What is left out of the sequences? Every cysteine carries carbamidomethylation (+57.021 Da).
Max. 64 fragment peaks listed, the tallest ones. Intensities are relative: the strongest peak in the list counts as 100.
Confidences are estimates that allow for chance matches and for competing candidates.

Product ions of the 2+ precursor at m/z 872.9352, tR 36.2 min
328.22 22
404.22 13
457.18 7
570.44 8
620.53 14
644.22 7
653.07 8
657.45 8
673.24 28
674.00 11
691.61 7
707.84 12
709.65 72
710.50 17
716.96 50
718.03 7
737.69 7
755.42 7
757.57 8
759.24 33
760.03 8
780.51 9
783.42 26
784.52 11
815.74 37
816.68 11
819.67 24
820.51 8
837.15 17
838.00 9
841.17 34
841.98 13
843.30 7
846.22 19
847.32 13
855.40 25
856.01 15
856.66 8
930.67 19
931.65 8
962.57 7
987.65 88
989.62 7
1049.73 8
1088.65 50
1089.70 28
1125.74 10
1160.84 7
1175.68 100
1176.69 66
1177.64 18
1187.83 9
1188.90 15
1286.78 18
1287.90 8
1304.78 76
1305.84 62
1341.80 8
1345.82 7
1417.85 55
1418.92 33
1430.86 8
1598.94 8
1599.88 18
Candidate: DLVIESTGFYTDKEK (confidence 0.99)
Modifications: none; Elemental formula: C78H121N17O28; Calculated mass: 1743.8567 Da; Bond coverage: 12 of 14; Observed mass: 1743.856 Da
Peak annotations: 328.22 b3+ | 570.44 b5+ | 620.53 y5+ | 653.07 y11++ | 657.45 b6+ | 709.65 y12++ | 759.24 y13++ | 783.42 y6+ | 784.52 y6+ iso1 | 815.74 y14++ | 930.67 y7+ | 931.65 y7+ iso1 | 962.57 b9+ | 987.65 y8+ | 1088.65 y9+ | 1089.70 y9+ iso1 | 1125.74 b10+ | 1175.68 y10+ | 1176.69 y10+ iso1 | 1286.78 y11-H2O+ | 1287.90 y11-H2O+ iso1 | 1304.78 y11+ | 1305.84 y11+ iso1 | 1341.80 b12+ | 1417.85 y12+ | 1418.92 y12+ iso1 | 1598.94 b14+

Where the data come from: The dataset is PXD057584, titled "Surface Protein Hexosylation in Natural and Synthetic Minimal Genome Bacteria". Species in the dataset: Mycoplasmoides genitalium G37 and Mycoplasma mycoides subsp. capri str. GM12. Recorded for this sample: strain: JCVI-Syn3A; material: membrane-enriched cell fraction; genotype: synthetic minimal genome; medium: SP4 medium with 3 mg/mL maltose; time: stationary phase; extract: trypsin/Lys-C digest, C18 cleanup. Proteolytic enzyme: trypsin. Acquired on LTQ Orbitrap Velos Pro. Fragment m/z values are accurate only to about 0.5.